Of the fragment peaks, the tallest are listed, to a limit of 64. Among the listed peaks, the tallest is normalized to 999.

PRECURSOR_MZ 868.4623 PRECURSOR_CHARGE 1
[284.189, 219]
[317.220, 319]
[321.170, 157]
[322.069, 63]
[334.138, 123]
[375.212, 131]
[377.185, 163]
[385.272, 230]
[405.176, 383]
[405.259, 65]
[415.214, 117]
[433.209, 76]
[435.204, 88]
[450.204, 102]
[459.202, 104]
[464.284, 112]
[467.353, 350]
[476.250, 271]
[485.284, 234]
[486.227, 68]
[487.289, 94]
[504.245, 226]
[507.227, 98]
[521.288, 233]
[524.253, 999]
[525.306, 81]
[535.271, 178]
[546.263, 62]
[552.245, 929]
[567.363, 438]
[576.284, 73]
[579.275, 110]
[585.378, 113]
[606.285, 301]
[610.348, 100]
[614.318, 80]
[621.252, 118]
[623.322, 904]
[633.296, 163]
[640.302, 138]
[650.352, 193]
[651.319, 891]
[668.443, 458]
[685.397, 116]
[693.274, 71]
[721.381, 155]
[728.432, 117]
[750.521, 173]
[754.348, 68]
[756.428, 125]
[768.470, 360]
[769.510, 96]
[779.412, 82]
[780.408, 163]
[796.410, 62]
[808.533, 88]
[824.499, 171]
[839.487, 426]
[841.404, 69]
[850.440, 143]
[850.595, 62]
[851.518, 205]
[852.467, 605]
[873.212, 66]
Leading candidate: FAEGFVKA (confidence 99%)
Chemical formula: C42H61N9O11 | Calculated monoisotopic mass: 867.4491 Da | Precursor mass error: +6.9 ppm | Protein's organism: Homo sapiens | Neutral mass: 867.455 Da
Explained peaks:
[284.189, 219] <unassigned>
[317.220, 319] <y3>
[321.170, 157] <unassigned>
[322.069, 63] <unassigned>
[334.138, 123] <internal EGF>
[375.212, 131] <unassigned>
[377.185, 163] <a4>
[385.272, 230] <unassigned>
[405.176, 383] <b4>
[405.259, 65] <unassigned>
[415.214, 117] <unassigned>
[433.209, 76] <internal EGFV>
[435.204, 88] <unassigned>
[450.204, 102] <unassigned>
[459.202, 104] <unassigned>
[464.284, 112] <y4>
[467.353, 350] <unassigned>
[476.250, 271] <unassigned>
[485.284, 234] <unassigned>
[486.227, 68] <unassigned>
[487.289, 94] <unassigned>
[504.245, 226] <unassigned>
[507.227, 98] <unassigned>
[521.288, 233] <unassigned>
[524.253, 999] <a5>
[525.306, 81] <unassigned>
[535.271, 178] <unassigned>
[546.263, 62] <unassigned>
[552.245, 929] <b5>
[567.363, 438] <unassigned>
[576.284, 73] <unassigned>
[579.275, 110] <unassigned>
[585.378, 113] <unassigned>
[606.285, 301] <unassigned>
[610.348, 100] <unassigned>
[614.318, 80] <unassigned>
[621.252, 118] <unassigned>
[623.322, 904] <a6>
[633.296, 163] <b6-18>
[640.302, 138] <unassigned>
[650.352, 193] <y6>
[651.319, 891] <b6>
[668.443, 458] <unassigned>
[685.397, 116] <unassigned>
[693.274, 71] <unassigned>
[721.381, 155] <y7>
[728.432, 117] <unassigned>
[750.521, 173] <unassigned>
[754.348, 68] <unassigned>
[756.428, 125] <unassigned>
[768.470, 360] <unassigned>
[769.510, 96] <unassigned>
[779.412, 82] <b7>
[780.408, 163] <unassigned>
[796.410, 62] <unassigned>
[808.533, 88] <unassigned>
[824.499, 171] <unassigned>
[839.487, 426] <unassigned>
[841.404, 69] <unassigned>
[850.440, 143] <precursor-18>
[850.595, 62] <unassigned>
[851.518, 205] <unassigned>
[852.467, 605] <unassigned>
[873.212, 66] <unassigned>

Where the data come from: Organism: Homo sapiens. Experimental condition: material: pancreatic islets; clinical group: non-diabetic donor; treatment: none (untreated); extract: HLA class I-bound peptides (W6/32 immunoprecipitation). No protease digestion was performed before the peptides were measured. What were the spectra measured on? timsTOF SCP.